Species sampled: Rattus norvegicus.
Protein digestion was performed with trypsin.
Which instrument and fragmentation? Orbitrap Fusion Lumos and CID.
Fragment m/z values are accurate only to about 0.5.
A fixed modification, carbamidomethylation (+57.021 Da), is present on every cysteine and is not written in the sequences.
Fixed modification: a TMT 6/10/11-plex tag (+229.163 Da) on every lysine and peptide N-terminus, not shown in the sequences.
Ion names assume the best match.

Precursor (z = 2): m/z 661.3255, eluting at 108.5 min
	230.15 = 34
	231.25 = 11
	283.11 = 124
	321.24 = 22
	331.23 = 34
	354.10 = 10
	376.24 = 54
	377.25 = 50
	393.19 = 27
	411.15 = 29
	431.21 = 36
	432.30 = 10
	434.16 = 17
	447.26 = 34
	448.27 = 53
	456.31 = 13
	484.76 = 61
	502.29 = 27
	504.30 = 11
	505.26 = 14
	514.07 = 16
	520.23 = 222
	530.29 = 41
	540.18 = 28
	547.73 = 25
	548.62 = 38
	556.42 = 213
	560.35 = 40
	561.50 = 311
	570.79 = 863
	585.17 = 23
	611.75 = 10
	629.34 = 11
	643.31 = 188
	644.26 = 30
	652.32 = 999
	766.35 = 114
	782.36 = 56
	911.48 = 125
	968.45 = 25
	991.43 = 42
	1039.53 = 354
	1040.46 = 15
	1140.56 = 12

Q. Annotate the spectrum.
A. y2 +TY at 283.11, y4 +GA at 411.15, y5 +E at 540.18, y7 +PE at 766.35, y9 +PQ at 991.43, b1 +T at 331.23, b3 +PQ at 556.42, b5 +PE at 782.36, b6 +E at 911.48, b7 +G at 968.45, b8 +A at 1039.53, b9 +T at 1140.56, y4-H2O at 393.19, precursor-H2O²⁺ at 652.32, b8 iso1 at 1040.46

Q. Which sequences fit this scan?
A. TPQPEEGATY - high, 99%